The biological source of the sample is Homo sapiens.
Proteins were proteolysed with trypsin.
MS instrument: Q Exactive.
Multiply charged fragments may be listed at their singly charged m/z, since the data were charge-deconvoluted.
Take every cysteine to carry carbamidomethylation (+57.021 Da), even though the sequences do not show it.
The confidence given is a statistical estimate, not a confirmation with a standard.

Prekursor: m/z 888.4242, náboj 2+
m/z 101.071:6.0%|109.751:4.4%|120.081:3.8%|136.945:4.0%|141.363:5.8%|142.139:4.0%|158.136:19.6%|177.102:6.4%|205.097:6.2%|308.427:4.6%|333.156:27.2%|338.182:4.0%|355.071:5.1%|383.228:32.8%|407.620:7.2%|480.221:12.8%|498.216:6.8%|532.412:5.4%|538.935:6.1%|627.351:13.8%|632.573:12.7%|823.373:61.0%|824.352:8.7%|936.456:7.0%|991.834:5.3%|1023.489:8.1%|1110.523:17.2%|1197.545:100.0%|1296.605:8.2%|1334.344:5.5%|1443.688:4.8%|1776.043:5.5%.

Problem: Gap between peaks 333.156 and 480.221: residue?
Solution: For a gap of 147.065, the match is phenylalanine (F), with residue mass 147.068.

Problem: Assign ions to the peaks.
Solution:
101.071 immonium Q
120.081 immonium F
177.102 a2
205.097 b2
333.156 b3
338.182 y2
480.221 b4
498.216 y3
823.373 y6
936.456 y7
1023.489 y8
1110.523 y9
1197.545 y10
1296.605 y11
1443.688 y12

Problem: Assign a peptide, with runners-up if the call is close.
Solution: GFQFVSSSLPDICYR - 0.99

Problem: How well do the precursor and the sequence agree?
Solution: With a calculated m/z of 888.4247, the error comes to -0.6 ppm.

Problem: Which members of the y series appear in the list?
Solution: y2, y3, y6, y7, y8, y9, y10, y11 and y12.

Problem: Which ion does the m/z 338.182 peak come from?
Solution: That's y2 at m/z 338.182, in other words the last 2 residues (YR), charge 1+.